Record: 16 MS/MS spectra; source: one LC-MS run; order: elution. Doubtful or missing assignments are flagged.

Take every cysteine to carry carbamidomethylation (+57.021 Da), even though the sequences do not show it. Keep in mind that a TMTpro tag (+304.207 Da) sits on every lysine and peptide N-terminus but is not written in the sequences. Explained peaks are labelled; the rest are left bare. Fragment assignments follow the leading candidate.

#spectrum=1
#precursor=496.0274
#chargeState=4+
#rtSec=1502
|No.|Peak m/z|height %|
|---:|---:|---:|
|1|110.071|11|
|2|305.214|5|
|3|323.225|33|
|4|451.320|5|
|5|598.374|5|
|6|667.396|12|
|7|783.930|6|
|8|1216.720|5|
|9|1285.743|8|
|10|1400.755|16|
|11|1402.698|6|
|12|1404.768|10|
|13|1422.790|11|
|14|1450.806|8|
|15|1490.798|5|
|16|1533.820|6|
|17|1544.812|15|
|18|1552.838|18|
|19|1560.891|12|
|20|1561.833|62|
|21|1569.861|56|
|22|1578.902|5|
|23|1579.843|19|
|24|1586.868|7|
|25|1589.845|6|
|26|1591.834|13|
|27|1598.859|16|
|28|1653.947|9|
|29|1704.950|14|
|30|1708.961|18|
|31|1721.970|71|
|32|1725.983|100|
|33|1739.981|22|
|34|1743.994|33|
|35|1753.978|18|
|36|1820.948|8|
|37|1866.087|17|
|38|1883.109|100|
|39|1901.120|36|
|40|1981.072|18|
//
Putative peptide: no confident match

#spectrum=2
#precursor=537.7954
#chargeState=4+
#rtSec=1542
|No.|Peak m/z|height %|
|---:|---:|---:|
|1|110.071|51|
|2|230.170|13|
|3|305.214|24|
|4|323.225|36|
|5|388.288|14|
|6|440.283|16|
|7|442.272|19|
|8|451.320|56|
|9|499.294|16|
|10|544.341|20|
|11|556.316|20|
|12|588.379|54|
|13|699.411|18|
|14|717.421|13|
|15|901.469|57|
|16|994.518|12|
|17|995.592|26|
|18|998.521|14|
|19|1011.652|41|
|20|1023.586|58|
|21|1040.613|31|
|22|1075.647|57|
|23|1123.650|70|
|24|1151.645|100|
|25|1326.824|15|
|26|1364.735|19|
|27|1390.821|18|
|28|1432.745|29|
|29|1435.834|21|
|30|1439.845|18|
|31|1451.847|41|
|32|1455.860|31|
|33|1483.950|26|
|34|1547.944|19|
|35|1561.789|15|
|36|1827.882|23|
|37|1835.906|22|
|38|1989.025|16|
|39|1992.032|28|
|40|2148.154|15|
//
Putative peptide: not identified

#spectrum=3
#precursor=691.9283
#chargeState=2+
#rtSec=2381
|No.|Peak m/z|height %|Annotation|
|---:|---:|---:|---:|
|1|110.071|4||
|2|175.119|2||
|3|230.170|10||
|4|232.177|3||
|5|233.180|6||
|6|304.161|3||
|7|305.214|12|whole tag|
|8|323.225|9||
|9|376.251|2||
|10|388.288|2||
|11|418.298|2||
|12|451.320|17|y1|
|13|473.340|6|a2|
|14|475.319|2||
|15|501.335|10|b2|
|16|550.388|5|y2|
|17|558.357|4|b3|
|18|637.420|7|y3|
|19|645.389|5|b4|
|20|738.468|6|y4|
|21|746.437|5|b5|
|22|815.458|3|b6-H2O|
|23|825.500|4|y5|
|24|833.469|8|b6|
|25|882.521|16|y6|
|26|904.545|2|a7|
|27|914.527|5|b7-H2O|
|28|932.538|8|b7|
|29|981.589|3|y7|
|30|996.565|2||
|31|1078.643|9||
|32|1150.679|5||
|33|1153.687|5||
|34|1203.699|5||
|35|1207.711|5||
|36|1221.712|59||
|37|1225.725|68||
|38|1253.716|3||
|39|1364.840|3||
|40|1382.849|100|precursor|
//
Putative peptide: PVGSTSVK [90%]

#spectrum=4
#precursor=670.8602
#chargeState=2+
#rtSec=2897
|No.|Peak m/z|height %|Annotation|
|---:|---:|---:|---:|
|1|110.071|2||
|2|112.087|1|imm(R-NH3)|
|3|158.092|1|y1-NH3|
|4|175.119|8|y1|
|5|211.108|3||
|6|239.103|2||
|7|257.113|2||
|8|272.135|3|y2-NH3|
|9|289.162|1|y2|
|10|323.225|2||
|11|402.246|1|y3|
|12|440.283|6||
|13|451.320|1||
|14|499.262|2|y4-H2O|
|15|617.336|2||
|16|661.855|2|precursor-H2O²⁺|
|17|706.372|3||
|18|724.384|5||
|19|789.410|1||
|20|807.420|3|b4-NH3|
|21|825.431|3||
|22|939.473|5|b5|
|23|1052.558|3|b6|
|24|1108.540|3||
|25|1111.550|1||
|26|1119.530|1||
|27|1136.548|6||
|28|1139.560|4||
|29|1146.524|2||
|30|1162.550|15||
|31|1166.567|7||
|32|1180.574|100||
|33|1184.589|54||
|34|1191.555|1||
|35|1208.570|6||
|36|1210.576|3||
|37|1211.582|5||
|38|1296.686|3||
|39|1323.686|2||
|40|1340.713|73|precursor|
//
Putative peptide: DIYQDLNR [50%]; else something else [50%]

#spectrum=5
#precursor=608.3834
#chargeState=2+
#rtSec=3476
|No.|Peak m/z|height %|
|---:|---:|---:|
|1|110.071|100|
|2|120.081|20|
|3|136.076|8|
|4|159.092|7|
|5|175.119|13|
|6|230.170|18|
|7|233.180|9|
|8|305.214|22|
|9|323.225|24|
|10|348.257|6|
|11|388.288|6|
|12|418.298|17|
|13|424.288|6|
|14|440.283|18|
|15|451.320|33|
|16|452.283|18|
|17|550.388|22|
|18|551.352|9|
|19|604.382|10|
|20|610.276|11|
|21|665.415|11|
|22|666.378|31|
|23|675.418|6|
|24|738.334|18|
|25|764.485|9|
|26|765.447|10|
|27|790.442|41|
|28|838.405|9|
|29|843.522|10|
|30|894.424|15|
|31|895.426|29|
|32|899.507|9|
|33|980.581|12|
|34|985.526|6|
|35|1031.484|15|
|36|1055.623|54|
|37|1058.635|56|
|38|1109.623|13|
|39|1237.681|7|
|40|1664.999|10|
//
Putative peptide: no reliable match
Some peaks fit a peptide that may have been co-isolated: LWADHGVQACFGR (3+, m/z 607.64): y1 175.119, b2 604.382, y5 610.276, b3 675.418, y6 738.334, b4 790.442, y8 894.424, y9 1031.484

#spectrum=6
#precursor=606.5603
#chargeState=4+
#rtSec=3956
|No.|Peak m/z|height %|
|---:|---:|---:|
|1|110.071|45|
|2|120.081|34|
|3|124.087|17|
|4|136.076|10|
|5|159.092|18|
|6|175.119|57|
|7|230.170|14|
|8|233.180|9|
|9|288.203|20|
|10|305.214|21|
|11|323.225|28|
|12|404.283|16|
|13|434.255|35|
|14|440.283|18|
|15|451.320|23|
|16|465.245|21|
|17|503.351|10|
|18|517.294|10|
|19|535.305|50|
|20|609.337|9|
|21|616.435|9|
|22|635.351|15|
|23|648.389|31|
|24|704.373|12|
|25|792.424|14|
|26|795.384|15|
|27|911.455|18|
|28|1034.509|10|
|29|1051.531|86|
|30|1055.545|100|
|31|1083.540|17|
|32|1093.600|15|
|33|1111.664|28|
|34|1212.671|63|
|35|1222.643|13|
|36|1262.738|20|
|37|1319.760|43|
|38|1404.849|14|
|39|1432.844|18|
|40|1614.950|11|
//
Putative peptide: unidentified

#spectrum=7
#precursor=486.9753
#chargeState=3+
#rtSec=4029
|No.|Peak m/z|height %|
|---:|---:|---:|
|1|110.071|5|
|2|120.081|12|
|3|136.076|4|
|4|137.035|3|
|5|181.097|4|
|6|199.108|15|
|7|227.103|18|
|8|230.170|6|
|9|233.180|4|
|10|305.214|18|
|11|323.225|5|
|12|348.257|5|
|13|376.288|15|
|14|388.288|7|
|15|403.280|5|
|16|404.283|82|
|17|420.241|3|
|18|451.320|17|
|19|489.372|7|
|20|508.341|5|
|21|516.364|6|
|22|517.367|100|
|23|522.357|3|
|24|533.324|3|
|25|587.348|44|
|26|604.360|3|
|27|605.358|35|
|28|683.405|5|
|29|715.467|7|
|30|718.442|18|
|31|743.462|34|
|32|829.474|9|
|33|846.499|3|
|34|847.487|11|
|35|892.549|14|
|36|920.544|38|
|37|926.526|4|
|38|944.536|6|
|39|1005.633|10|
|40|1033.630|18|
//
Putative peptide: no reliable match

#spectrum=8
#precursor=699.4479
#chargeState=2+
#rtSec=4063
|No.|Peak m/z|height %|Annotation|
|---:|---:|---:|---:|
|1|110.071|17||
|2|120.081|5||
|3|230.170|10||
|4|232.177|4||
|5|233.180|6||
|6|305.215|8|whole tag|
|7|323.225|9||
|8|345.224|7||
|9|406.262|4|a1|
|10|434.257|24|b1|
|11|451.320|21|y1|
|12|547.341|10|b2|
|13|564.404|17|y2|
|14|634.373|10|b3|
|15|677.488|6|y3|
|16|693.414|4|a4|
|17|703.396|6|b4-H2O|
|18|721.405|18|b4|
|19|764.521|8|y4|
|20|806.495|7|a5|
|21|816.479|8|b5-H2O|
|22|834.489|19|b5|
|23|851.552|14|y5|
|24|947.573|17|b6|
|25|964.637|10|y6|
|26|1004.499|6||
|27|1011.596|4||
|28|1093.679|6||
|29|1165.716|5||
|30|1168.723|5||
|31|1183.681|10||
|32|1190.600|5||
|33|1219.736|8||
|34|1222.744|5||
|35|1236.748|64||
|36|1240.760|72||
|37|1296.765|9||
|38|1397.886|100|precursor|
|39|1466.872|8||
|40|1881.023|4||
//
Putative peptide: EISSILK [90%]; else ELSSILK [5%]

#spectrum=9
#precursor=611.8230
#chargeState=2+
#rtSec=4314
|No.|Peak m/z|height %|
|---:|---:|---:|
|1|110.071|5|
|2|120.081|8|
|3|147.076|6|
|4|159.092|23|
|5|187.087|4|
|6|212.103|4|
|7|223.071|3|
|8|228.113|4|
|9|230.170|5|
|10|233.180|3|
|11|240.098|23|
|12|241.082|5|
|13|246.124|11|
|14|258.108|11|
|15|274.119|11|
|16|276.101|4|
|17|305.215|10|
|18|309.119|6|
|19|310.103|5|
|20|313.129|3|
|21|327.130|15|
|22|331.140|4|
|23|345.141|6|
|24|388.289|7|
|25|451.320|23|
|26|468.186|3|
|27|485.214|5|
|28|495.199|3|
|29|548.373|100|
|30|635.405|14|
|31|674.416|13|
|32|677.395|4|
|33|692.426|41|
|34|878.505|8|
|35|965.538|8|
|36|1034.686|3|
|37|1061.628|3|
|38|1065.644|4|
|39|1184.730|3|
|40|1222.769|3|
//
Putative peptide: no reliable match

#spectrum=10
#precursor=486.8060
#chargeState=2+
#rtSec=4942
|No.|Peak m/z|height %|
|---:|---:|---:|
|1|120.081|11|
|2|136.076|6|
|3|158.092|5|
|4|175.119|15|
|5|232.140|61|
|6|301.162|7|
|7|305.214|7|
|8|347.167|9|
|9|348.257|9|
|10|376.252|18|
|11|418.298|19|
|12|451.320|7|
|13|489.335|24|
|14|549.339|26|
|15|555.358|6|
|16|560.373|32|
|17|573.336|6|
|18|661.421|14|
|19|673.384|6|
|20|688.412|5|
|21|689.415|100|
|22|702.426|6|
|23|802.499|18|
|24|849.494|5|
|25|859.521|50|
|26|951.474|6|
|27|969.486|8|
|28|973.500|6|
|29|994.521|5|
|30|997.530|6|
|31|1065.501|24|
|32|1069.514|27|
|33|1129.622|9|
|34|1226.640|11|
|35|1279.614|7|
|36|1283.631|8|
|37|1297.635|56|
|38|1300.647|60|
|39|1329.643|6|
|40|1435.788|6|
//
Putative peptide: unknown

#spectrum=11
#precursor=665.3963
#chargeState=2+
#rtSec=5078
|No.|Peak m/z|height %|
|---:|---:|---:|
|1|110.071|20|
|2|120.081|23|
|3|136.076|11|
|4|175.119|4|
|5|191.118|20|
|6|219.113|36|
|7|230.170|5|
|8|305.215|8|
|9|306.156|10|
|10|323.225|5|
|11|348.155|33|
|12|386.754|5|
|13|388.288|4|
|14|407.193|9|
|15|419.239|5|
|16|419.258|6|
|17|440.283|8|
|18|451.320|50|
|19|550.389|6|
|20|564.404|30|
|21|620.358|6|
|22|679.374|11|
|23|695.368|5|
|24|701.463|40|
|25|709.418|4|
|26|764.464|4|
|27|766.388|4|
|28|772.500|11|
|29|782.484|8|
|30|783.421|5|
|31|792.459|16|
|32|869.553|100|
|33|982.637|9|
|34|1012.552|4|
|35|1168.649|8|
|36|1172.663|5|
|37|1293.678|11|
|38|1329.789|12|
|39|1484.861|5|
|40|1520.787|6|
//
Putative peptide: not identified

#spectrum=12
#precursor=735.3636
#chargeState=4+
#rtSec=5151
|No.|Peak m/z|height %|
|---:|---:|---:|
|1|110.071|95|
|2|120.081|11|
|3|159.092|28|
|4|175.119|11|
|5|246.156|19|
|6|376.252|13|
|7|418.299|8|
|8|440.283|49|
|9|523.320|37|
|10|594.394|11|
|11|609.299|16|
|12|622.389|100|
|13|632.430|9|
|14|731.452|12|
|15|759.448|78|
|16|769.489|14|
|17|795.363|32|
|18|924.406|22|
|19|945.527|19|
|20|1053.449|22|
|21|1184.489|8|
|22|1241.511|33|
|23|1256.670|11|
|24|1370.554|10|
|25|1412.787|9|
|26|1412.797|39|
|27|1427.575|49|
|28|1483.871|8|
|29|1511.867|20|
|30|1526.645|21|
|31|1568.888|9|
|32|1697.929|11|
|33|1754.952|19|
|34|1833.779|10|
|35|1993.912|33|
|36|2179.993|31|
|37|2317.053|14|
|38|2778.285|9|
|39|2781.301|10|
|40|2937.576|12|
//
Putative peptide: unassigned

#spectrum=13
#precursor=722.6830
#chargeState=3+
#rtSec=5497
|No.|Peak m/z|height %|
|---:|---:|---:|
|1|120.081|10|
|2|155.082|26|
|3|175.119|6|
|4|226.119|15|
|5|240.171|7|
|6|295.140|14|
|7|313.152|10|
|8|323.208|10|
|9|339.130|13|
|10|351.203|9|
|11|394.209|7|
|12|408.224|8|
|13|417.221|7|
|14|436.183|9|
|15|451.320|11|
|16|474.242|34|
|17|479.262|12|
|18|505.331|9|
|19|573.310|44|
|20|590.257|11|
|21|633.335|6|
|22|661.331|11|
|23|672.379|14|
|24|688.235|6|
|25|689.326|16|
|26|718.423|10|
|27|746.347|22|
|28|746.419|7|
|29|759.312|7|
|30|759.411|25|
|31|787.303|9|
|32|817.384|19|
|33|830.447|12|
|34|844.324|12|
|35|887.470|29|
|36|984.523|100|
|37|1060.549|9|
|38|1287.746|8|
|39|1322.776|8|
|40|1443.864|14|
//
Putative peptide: no confident match

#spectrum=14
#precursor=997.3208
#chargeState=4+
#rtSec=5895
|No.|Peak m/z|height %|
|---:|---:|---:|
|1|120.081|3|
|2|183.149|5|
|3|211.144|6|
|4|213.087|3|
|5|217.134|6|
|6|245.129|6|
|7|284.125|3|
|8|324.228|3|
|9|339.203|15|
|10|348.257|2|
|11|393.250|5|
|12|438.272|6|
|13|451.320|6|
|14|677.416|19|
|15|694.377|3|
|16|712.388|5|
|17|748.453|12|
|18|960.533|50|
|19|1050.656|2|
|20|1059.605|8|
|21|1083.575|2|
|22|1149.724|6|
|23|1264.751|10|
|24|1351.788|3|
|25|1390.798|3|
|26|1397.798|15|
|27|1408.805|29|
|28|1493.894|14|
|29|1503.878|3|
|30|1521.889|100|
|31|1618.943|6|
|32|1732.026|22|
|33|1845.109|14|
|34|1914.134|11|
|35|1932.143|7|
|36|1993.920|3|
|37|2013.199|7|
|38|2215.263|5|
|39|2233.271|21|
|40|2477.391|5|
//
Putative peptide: not identified

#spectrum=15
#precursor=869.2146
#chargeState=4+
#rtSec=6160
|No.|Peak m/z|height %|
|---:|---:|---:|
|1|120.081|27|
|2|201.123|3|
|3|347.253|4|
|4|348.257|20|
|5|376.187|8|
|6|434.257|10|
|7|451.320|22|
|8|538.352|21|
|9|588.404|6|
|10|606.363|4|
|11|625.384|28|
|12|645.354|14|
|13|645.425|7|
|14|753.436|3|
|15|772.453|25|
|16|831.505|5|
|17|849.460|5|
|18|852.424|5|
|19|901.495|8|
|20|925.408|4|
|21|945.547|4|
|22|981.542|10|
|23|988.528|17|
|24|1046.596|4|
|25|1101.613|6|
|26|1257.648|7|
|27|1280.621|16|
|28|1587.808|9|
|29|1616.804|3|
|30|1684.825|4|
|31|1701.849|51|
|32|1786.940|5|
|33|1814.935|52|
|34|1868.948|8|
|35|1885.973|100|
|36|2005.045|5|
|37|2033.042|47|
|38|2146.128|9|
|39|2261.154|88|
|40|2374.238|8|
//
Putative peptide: no reliable match

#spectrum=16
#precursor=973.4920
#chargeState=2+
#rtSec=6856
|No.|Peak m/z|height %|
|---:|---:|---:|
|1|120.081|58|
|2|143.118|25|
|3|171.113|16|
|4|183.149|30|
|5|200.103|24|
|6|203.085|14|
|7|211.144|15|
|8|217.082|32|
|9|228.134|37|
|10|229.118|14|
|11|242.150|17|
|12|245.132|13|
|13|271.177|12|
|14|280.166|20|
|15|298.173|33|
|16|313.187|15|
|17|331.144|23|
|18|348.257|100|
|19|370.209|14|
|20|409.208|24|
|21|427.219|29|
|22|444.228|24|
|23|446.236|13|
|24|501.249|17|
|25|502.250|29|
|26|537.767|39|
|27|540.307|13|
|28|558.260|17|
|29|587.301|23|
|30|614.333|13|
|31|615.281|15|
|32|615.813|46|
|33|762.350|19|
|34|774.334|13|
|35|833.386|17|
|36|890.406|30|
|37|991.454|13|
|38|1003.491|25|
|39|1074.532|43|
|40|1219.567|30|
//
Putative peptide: not identified

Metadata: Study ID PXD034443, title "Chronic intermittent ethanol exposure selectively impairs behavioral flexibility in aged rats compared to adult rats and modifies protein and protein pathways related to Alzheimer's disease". Taxon: Rattus norvegicus. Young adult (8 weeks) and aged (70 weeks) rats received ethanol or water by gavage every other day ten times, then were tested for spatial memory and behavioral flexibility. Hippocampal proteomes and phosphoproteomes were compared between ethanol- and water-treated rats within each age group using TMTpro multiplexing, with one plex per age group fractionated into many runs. Sample conditions: material: hippocampus; time: aged (70 weeks old at start); tmt mix: ethanol gavage and water gavage rats; fraction: 10. The protease used was trypsin. Acquisition instrument: Q Exactive HF.